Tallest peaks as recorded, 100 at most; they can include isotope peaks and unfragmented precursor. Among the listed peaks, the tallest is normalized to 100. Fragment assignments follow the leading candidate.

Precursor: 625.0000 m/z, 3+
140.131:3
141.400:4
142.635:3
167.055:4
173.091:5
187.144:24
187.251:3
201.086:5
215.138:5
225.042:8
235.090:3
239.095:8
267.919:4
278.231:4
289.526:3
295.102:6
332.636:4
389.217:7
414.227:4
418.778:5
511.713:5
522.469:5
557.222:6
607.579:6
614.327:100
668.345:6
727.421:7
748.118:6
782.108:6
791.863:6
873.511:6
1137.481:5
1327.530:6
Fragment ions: 614.327 (y_5) | 187.144 (a_2) | 727.421 (y_6) | 389.217 (y_3) | 668.345 (b_6-H2O) | 173.091 (internal AE-CO) | 215.138 (b_2) | 201.086 (internal AE)
Best match: TIDWVAFAEIIPQNQK (90%)
Elemental formula: C87H133N21O25; Calculated mass: 1871.9781 Da; Intensity explained: 56%; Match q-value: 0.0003; Protein match: ATP synthase peripheral stalk subunit d, mitochondrial (ATP5PD, O75947); Residues: 10-25; Protein's organism: Homo sapiens; Neutral mass: 1871.978 Da; Order not shown by the fragments: T1-I2, D3-I10, P12-Q13, N14-K16

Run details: Derived from Homo sapiens. Sample conditions: strain: HCT116; material: cells; treatment: doxorubicin and biotin; dose: doxorubicin 1 µM; biotin 50 µM; time: 24 h; medium: McCoy's 5A with dialyzed FBS; extract: streptavidin enrichment of biotinylated proteins. Proteins were proteolysed with trypsin. The data come from Q Exactive. Processing: isotope clusters collapsed and converted to charge 1; other peaks left as measured.